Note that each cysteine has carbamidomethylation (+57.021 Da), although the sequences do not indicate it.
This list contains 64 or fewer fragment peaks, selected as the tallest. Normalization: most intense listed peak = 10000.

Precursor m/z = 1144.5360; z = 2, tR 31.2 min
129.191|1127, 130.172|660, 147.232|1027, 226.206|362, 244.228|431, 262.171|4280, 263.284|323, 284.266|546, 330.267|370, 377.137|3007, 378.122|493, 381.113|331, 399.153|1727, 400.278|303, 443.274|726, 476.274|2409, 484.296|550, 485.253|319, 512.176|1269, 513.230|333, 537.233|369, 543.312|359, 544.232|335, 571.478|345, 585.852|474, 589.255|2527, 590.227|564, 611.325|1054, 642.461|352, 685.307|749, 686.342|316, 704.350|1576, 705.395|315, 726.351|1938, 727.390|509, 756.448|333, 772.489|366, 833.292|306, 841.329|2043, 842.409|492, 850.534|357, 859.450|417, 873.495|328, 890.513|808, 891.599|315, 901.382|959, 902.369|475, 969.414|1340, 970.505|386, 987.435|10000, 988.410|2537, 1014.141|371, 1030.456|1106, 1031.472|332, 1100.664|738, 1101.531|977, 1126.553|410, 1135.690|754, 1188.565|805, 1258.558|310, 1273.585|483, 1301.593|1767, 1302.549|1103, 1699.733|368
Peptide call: GAASRQNSEEASLPGEDIVDDK
Confidence in the match: toss-up, 60%
Competing matches: none of these (toss-up, 40%)
Observed mass: 2287.057 Da
Peak annotations: 686.342: y6-H2O; 704.350: y6; 1030.456: b10; 1301.593: b13; 1699.733: b17

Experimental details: Experimental condition: run type: standard. Precursor fragmentation: HCD. Sample: chemically synthesised peptides.